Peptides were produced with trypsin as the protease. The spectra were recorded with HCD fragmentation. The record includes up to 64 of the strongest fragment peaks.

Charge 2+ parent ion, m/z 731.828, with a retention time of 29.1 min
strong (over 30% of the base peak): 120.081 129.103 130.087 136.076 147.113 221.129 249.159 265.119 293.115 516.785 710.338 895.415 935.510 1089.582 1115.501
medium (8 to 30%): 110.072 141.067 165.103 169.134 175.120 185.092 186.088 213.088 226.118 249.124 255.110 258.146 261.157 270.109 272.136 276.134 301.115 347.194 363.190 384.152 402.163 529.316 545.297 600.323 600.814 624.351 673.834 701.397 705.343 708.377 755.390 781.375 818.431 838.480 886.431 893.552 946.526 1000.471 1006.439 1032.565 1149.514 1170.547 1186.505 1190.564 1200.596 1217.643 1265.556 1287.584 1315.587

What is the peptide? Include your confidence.
YEFQNAPSYSEK
Estimated confidence: very strong, 99%

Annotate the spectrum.
136.076 = immonium Y, 129.103 = y1-H2O, 147.113 = y1, 120.081 = immonium F, 710.338 = y6, 265.119 = a2, 130.087 = y1-NH3, 293.115 = b2, 895.415 = y8, 781.375 = y7, 258.146 = y2-H2O, 1170.547 = y10, 363.190 = y3

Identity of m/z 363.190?
The annotation at m/z 363.190 is y3, which stands for the last 3 residues (SEK), charge 1+.

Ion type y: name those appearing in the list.
y1, y3, y6, y7, y8 and y10.

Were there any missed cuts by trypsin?
Zero.